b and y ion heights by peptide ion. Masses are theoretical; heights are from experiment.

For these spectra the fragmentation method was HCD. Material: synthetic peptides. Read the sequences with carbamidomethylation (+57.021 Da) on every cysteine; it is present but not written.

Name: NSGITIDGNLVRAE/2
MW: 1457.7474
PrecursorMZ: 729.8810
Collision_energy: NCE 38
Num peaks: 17
148.060 30 y1
202.082 999 b2
219.098 50 y2
259.104 559 b3
372.188 70 b4
375.199 130 y3
473.235 30 b5
474.267 90 y4
586.320 10 b6
587.351 60 y5
701.394 40 y6
758.416 639 y7
873.442 450 y8
986.527 210 y9
1087.574 450 y10
1200.658 40 y11
1257.680 60 y12

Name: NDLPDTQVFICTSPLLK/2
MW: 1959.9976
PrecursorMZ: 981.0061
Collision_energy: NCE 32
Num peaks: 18
147.113 90 y1
230.077 999 b2
260.197 160 y2
343.161 460 b3
373.281 40 y3
470.334 559 y4
557.366 150 y5
658.413 130 y6
809.929 100 y14++
818.444 519 y7
866.471 50 y15++
931.528 290 y8
1078.597 679 y9
1177.665 320 y10
1305.724 140 y11
1406.771 80 y12
1521.798 90 y13
1618.851 460 y14

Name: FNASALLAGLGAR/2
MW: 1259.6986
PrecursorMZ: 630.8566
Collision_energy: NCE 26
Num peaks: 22
175.119 40 y1
246.156 50 y2
262.119 879 b2
303.178 200 y3
333.156 390 b3
416.262 80 y4
420.188 100 b4
473.283 699 y5
491.225 110 b5
544.320 949 y6
557.322 10 y12++
604.309 150 b6
657.404 999 y7
717.393 70 b7
770.488 849 y8
788.430 70 b8
841.525 559 y9
845.452 30 b9
928.557 769 y10
958.536 20 b10
999.595 799 y11
1113.637 60 y12

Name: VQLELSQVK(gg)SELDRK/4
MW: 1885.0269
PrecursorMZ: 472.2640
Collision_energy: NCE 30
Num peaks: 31
147.113 70 y1
152.111 80 y2++
228.134 599 b2
266.166 60 y4++
303.214 270 y2
330.687 10 y5++
341.218 200 b3
363.540 30 y8+++
374.203 90 y6++
406.226 10 y9+++
418.241 160 y3
435.237 60 y10+++
470.261 360 b4
472.932 20 y11+++
495.272 659 y7++
531.325 190 y4
544.807 779 y8++
553.641 40 y13+++
583.345 160 b5
596.327 20 y14+++
608.836 290 y9++
652.352 999 y10++
660.367 140 y5
670.377 40 b6
708.894 769 y11++
747.400 519 y6
773.415 400 y12++
798.436 30 b7
829.957 30 y13++
989.537 160 y7
1088.606 60 y8

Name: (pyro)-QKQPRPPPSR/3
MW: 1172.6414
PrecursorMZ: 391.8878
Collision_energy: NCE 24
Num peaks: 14
175.119 20 y1
240.134 130 b2
277.158 50 y5++
311.177 100 b5++
355.209 50 y6++
359.204 50 y3
359.703 20 b6++
368.193 90 b3
403.735 999 y7++
408.230 20 b7++
456.257 40 y4
467.764 430 y8++
553.309 90 y5
621.347 20 b5

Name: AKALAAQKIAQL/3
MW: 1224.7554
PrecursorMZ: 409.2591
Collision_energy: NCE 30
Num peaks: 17
132.102 999 y1
200.139 440 b2
228.152 40 b5++
260.160 40 y2
263.671 50 b6++
271.176 180 b3
331.198 30 y3
384.261 480 b4
391.748 70 b8++
448.290 190 b9++
455.298 719 b5
483.808 160 b10++
526.335 280 b6
572.377 160 y5
654.393 310 b7
700.435 60 y6
782.488 130 b8

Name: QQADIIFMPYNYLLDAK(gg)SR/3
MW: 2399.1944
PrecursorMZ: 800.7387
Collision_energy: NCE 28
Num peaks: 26
175.119 90 y1
257.124 80 b2
262.151 80 y2
402.222 60 y6++
443.188 50 b4
458.764 50 y7++
504.289 150 y3
556.273 90 b5
575.326 300 y4
597.317 40 y9++
669.357 200 b6
678.849 50 y10++
690.353 679 y5
727.375 999 y11++
792.896 290 y12++
803.437 929 y6
816.425 310 b7
866.430 110 y13++
916.521 599 y7
922.972 130 y14++
947.466 320 b8
1079.584 330 y8
1193.627 300 y9
1321.625 70 b11
1356.691 70 y10
1453.743 430 y11

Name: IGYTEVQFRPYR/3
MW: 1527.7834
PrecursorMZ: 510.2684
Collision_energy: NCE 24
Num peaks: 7
171.113 60 b2
334.176 20 b3
483.269 40 y7++
547.791 90 y8++
598.315 290 y9++
679.846 400 y10++
708.357 999 y11++

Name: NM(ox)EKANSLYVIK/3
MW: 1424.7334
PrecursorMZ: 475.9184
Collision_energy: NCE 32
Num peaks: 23
147.113 430 y1
260.197 579 y2
261.668 80 y4++
262.086 100 b2
318.210 20 y5++
359.265 300 y3
391.128 40 b3
396.171 20 b7++
452.713 10 b8++
518.313 100 y9++
519.223 20 b4
522.329 999 y4
582.835 50 y10++
590.260 40 b5
635.413 150 y5
656.352 60 y11++
704.303 20 b6
722.445 130 y6
791.335 50 b7
836.488 70 y7
904.419 30 b8
907.525 80 y8
1067.483 10 b9